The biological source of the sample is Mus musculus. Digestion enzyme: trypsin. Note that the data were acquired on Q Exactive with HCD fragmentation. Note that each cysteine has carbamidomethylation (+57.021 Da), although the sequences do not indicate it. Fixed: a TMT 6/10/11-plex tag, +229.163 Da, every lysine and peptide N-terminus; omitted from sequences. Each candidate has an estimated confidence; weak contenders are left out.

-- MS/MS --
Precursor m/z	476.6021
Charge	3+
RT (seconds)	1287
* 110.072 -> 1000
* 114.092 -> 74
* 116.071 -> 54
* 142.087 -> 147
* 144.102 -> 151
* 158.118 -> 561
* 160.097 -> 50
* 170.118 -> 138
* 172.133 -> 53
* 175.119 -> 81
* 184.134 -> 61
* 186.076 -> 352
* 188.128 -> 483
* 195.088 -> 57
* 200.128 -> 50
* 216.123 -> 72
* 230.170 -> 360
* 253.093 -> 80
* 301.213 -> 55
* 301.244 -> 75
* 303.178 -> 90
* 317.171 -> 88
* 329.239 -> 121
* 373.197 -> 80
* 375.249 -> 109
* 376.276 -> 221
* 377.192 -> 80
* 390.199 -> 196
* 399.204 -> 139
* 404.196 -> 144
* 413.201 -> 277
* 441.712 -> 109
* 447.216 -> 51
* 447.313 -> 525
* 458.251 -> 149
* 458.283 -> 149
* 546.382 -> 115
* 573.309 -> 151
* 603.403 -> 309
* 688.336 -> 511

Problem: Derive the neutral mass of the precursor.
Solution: Applying (m/z − 1.00728) × 3 yields 1426.784 Da.

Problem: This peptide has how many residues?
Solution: It contains 9 residues.

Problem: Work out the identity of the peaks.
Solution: 376.28 = y1 +K, 447.31 = y2 +A, 546.38 = y3 +V, 603.40 = y4 +G, 329.24 = b1 +V, 458.28 = b2 +E, 573.31 = b3 +N(deam), 688.34 = b4 +D, 413.20 = b5²⁺ +H, 441.71 = b6²⁺ +G, 404.20 = b5-H2O²⁺, 301.24 = a1, 195.09 = internal HG, 253.09 = internal DH, 110.07 = imm. H, 230.17 = whole tag

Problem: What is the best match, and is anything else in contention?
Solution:
1. VEN(deam)DHGVAK, 99%

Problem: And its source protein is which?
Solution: Titin (Ttn, A2ASS6), residues 16572 to 16580.

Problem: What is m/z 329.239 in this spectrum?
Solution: m/z 329.239 represents b1, namely the first residue (V), charge 1+.

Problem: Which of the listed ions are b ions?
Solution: b1, b2, b3, b4, b5 and b6.

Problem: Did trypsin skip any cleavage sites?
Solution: None were missed.